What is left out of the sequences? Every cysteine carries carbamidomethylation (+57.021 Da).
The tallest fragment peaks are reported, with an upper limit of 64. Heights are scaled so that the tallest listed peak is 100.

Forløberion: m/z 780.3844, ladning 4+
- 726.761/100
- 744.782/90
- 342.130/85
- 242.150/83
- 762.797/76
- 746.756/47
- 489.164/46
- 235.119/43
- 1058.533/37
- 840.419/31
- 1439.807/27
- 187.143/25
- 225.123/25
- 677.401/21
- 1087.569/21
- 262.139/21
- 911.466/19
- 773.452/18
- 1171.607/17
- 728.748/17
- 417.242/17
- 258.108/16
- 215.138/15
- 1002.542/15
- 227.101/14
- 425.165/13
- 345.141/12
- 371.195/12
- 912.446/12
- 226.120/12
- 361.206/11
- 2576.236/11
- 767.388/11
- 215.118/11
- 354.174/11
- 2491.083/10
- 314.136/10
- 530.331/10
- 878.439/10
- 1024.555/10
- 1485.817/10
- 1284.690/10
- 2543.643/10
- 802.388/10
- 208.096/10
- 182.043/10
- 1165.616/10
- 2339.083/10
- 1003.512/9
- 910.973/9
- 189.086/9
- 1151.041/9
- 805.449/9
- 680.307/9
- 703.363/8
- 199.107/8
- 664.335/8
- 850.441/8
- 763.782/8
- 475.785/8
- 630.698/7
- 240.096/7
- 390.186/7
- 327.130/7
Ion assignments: 225.123 (b2-NH3), 226.120 (internal PAG), 242.150 (b2), 262.139 (y2), 314.136 (internal ESP), 327.130 (internal QES-H2O), 342.130 (internal PED), 345.141 (internal QES), 354.174 (internal PAGQ), 361.206 (y3), 371.195 (b3), 489.164 (internal PEDM(ox)), 703.363 (y6), 840.419 (y7), 911.466 (y8), 1058.533 (y9), 1171.607 (y10), 1284.690 (y11)
ID: LQESPEDM(ox)PAGQTPHTVILFAHNDLVDK (prob. 90%)
Elemental formula: C136H212N36O46S; Explained intensity: 35%; Bond coverage: 10 of 27; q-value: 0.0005; From protein: DNA replication licensing factor MCM4 (MCM4, P33991); Residues: 354-381; Species: Homo sapiens; Precursor neutral mass: 3117.508 Da; Residues the ladder does not order: L1-Q2, S4-V17, N23-L25, D27-K28

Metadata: Taxonomy: Homo sapiens. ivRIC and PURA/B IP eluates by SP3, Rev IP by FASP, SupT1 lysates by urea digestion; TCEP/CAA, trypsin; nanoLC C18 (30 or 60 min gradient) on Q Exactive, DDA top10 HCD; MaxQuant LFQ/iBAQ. Conditions of this sample: strain: SupT1; material: Flag immunoprecipitate from cell lysate. Protease for the digest: trypsin. Instrument for these spectra: Q Exactive. The software merged each recognised isotope cluster into one peak at charge 1.